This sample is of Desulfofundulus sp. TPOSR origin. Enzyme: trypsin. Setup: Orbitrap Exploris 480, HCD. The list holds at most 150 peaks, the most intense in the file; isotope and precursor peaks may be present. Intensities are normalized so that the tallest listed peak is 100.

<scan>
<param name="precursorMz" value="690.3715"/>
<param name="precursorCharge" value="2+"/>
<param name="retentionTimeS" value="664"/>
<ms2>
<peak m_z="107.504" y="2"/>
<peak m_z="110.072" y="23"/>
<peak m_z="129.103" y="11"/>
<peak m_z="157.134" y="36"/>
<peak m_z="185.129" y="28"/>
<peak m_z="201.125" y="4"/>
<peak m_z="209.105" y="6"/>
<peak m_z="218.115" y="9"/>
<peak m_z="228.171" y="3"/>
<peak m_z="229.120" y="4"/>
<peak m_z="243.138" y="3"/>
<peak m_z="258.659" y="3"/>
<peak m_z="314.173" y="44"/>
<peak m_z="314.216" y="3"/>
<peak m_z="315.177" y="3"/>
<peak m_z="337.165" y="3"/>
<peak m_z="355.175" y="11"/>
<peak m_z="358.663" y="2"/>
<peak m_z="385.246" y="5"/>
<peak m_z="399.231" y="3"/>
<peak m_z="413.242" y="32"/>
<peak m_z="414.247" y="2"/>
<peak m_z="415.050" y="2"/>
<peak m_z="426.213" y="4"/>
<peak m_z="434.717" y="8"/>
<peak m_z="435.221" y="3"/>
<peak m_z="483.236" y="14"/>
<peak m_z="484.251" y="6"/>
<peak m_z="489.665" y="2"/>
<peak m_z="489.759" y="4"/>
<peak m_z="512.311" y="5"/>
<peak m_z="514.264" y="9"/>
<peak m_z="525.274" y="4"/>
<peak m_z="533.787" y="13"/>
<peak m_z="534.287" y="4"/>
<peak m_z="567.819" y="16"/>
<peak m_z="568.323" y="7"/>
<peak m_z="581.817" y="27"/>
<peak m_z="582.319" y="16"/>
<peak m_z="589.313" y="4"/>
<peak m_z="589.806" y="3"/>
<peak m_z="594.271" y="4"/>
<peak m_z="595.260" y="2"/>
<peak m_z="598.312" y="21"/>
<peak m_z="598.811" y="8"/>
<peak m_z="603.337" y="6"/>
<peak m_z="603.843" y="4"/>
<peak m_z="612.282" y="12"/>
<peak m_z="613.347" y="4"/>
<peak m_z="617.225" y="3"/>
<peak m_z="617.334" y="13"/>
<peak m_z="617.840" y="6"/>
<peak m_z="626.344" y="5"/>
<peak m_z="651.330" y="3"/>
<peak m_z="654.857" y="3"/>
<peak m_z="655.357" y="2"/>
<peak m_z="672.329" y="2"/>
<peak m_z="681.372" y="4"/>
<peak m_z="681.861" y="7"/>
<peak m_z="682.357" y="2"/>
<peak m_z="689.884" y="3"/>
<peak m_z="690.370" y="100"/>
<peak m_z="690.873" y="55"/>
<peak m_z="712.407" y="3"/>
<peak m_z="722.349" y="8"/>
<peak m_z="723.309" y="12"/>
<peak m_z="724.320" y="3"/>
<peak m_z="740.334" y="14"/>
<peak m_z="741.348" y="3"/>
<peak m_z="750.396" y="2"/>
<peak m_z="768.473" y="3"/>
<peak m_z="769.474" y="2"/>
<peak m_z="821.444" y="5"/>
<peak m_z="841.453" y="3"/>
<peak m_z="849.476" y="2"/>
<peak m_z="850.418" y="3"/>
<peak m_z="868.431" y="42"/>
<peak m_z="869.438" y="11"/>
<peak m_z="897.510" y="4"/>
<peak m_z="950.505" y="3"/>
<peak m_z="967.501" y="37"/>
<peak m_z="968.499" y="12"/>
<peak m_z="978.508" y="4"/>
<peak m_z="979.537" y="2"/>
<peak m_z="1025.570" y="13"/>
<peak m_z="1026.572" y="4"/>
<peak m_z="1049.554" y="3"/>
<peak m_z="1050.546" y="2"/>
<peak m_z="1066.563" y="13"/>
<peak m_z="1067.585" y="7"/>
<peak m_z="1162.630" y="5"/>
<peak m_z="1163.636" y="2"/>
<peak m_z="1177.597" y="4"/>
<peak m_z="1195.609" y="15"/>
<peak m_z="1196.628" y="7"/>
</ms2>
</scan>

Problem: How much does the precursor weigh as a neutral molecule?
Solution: The expression (m/z − 1.00728) × 2 evaluates to 1378.728 Da.

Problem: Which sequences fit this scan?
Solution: AIEVVKQEGAHAQ - 99%

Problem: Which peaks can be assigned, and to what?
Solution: y2 at 218.115, y3 at 355.175, y4 at 426.213, y5 at 483.236, y6 at 612.282, y7 at 740.334, y8 at 868.431, y8(2+) at 434.717, y9 at 967.501, y9(2+) at 484.251, y10 at 1066.563, y10(2+) at 533.787, y11 at 1195.609, y11(2+) at 598.312, y12(2+) at 654.857, b2 at 185.129, b3 at 314.173, b4 at 413.242, b5 at 512.311, b7 at 768.473, b8 at 897.510, b10 at 1025.570, b11 at 1162.630, b11(2+) at 581.817, b12(2+) at 617.334, y3-H2O at 337.165, y6-H2O at 594.271, y6-NH3 at 595.260, y7-NH3 at 723.309, y8-H2O at 850.418, y10-NH3 at 1049.554, y10-NH3(2+) at 525.274, y11-H2O at 1177.597, y11-H2O(2+) at 589.313, y11-NH3(2+) at 589.806, a2 at 157.134, a4 at 385.246, precursor-H2O(2+) at 681.372, precursor-NH3(2+) at 681.861, precursor(2+) at 690.370, internal EV-CO at 201.125, internal AH at 209.105, internal VK at 228.171, internal EV at 229.120, immonium H at 110.072, b3+i at 315.177, b4+i at 414.247, y8(2+)+i at 435.221, y10(2+)+i at 534.287, b11(2+)+i at 582.319, y11(2+)+i at 598.811, b12(2+)+i at 617.840, y12(2+)+i at 655.357, precursor-NH3(2+)+i at 682.357, precursor(2+)+i at 690.873, b7+i at 769.474, y8+i at 869.438, y9+i at 968.499, b10+i at 1026.572, b11+i at 1163.636

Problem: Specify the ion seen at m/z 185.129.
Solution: m/z 185.129: b2, the first 2 residues (AI), charge 1+.

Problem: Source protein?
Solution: Oxaloacetate decarboxylase subunit alpha (GFC01_09040, A0A6N7IQR4, Desulfofundulus thermobenzoicus), residues 130 to 142 (not unique: other genes encoding it, 1).

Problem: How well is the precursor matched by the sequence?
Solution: Against the calculated m/z of 690.3675, the error is +5.8 ppm.